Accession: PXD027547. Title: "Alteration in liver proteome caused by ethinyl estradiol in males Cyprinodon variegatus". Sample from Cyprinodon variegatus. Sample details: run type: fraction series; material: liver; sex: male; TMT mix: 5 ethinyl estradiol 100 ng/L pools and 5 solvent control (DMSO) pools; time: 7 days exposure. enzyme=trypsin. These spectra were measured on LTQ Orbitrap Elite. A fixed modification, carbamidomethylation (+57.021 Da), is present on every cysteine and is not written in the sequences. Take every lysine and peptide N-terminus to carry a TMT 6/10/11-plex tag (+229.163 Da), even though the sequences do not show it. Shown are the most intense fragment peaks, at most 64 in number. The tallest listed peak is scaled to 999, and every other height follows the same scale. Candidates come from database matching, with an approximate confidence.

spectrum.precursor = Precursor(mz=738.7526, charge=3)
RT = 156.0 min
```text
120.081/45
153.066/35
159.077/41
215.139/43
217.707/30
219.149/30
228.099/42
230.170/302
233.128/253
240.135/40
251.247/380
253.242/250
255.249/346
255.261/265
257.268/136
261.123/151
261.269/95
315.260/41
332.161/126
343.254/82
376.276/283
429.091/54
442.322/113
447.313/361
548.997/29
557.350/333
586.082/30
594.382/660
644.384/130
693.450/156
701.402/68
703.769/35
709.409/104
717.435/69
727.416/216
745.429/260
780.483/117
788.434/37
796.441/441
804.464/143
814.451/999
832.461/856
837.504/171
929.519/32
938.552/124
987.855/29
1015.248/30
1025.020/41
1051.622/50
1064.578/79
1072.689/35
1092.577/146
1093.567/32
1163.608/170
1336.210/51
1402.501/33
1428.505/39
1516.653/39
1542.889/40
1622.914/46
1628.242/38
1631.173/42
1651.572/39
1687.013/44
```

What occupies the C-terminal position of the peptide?
K (lysine).

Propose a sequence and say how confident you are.
LVDSTSPYALTGSVFAK
Confidence: 99%
Competing matches: none

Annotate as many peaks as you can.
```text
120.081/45 F immonium
153.066/35 n/a
159.077/41 internal TG
215.139/43 internal LT
217.707/30 n/a
219.149/30 n/a
228.099/42 n/a
230.170/302 whole tag
233.128/253 internal PY-CO
240.135/40 n/a
251.247/380 n/a
253.242/250 n/a
255.249/346 n/a
255.261/265 n/a
257.268/136 n/a
261.123/151 internal PY
261.269/95 n/a
315.260/41 a1
332.161/126 internal PYA
343.254/82 b1
376.276/283 y1
429.091/54 n/a
442.322/113 b2
447.313/361 y2
548.997/29 n/a
557.350/333 b3
586.082/30 n/a
594.382/660 y3
644.384/130 b4
693.450/156 y4
701.402/68 n/a
703.769/35 n/a
709.409/104 n/a
717.435/69 a5
727.416/216 b5-H2O
745.429/260 b5
780.483/117 y5
788.434/37 n/a
796.441/441 n/a
804.464/143 a6
814.451/999 b6-H2O
832.461/856 b6
837.504/171 y6
929.519/32 b7
938.552/124 y7
987.855/29 n/a
1015.248/30 n/a
1025.020/41 n/a
1051.622/50 n/a
1064.578/79 a8
1072.689/35 n/a
1092.577/146 b8
1093.567/32 n/a
1163.608/170 b9
1336.210/51 n/a
1402.501/33 n/a
1428.505/39 n/a
1516.653/39 n/a
1542.889/40 n/a
1622.914/46 n/a
1628.242/38 n/a
1631.173/42 n/a
1651.572/39 n/a
1687.013/44 n/a
```

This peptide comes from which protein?
Multifunctional fusion protein (A0A3Q2EDG7), residues 462 to 478 (not unique: other genes encoding it, 1).